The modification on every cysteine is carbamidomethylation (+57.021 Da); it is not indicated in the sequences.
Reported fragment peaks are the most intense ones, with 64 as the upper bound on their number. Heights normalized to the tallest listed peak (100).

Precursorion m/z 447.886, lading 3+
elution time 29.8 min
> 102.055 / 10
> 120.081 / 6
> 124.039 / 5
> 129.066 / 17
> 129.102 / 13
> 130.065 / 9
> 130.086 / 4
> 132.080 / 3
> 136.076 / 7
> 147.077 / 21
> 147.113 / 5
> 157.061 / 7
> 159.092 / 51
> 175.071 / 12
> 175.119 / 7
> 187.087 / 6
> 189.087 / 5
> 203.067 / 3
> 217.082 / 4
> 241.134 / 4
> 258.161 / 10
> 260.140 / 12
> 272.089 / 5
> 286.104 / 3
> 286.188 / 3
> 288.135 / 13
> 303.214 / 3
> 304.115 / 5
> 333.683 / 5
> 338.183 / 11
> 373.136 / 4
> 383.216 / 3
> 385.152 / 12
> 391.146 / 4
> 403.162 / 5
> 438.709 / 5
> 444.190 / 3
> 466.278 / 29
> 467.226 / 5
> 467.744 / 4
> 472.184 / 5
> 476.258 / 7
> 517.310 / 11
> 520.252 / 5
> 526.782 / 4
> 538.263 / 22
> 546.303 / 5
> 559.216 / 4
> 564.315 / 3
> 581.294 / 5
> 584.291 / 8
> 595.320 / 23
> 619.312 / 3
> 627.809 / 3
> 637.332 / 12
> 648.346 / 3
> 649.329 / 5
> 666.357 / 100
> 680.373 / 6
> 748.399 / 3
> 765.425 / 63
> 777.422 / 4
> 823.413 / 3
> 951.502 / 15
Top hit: SSDTWVAEYRK
Assignment confidence: confident
Modified residues: none | Chemical formula: C59H88N16O20 | Theoretical neutral mass: 1340.6361 Da | Explained intensity: 74% | Bond coverage: 10 of 10 | Neutral mass: 1340.636 Da
Marked peaks: 102.06 immonium E; 129.10 y1-H2O; 130.09 y1-NH3; 136.08 immonium Y; 147.08 a2; 147.11 y1; 157.06 b2-H2O; 159.09 immonium W; 175.07 b2; 189.09 internal DT-CO; 203.07 internal SD; 217.08 internal DT; 260.14 internal TW-CO; 272.09 b3-H2O; 286.10 internal SDT-H2O; 286.19 y2-NH3; 288.14 internal TW; 303.21 y2; 304.12 internal SDT; 333.68 y5²⁺; 373.14 b4-H2O; 383.22 y6²⁺; 385.15 internal DTW-H2O; 391.15 b4; 403.16 internal DTW; 466.28 y3; 467.74 y7-NH3²⁺; 476.26 y7²⁺; 520.25 internal AEYR; 526.78 y8²⁺; 559.22 b5-H2O; 584.29 y9²⁺; 595.32 y4; 627.81 y10²⁺; 648.35 y5-H2O; 649.33 y5-NH3; 666.36 y5; 748.40 y6-NH3; 765.43 y6; 951.50 y7

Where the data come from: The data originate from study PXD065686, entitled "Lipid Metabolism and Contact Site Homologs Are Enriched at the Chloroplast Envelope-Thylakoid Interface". Taxon: Lathyrus oleraceus. The sample: material: chloroplast membrane fraction; extract: sucrose gradient membrane fraction, in-gel tryptic digest. The proteins had been digested by trypsin. The instrument was Orbitrap Eclipse.